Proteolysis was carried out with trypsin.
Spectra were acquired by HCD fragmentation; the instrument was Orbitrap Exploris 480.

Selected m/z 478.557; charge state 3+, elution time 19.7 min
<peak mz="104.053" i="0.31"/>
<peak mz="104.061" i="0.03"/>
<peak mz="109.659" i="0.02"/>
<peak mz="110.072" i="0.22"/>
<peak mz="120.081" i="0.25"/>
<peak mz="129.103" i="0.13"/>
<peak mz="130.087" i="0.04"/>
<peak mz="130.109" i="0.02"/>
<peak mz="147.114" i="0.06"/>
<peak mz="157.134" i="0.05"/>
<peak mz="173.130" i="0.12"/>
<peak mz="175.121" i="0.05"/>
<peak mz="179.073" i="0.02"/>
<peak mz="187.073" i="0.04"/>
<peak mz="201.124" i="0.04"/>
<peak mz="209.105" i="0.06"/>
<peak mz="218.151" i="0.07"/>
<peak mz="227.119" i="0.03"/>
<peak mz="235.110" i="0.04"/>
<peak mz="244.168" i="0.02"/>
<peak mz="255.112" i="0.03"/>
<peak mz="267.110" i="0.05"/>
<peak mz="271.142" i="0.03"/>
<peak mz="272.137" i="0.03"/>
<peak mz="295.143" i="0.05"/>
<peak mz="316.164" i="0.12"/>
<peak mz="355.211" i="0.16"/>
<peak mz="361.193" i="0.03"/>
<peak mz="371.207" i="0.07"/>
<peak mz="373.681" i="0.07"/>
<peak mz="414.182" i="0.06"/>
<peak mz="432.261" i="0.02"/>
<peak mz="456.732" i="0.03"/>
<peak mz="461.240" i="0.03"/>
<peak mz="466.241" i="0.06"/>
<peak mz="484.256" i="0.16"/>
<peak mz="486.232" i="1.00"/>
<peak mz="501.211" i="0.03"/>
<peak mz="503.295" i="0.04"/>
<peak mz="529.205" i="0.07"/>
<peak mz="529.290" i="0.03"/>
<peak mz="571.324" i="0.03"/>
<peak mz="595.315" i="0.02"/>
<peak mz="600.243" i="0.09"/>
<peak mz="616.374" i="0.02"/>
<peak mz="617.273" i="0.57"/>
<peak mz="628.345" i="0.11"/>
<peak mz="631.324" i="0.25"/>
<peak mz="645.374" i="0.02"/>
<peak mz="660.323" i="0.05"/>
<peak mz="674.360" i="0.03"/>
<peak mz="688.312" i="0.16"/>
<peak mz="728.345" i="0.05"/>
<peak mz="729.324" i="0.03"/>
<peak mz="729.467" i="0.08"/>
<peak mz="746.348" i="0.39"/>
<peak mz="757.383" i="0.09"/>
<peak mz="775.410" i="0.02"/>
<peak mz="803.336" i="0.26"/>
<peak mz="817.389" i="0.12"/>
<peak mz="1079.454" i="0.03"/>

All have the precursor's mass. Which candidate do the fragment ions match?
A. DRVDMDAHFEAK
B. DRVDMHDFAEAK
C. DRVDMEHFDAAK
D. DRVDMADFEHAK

Pick D, DRVDMADFEHAK. A count of matched b and y ions gives 10 for A, 7 for B, 7 for C and 16 for D.

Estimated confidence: almost certain
Annotation: {"b4": 486.232, "b5": 617.273, "y6": 746.348, "imm. M": 104.053, "b7": 803.336, "y5": 631.324, "imm. F": 120.081, "imm. H": 110.072, "y3": 355.211, "b6": 688.312, "y4": 484.256, "y1-H2O": 129.103, "y7": 817.389, "y5^2": 316.164, "b5-NH3": 600.243, "internal DFEH": 529.205, "y2": 218.151, "b3": 371.207, "y6^2": 373.681, "y4-H2O": 466.241, "y1": 147.114, "internal HA": 209.105, "internal FEH": 414.182, "internal EH": 267.110, "a6": 660.323, "y6-H2O": 728.345, "y1-NH3": 130.087, "b4-NH3^2": 235.110, "y2-NH3": 201.124, "internal AD": 187.073, "y6-NH3": 729.324, "b2-NH3": 255.112, "b9": 1079.454, "b2": 272.137}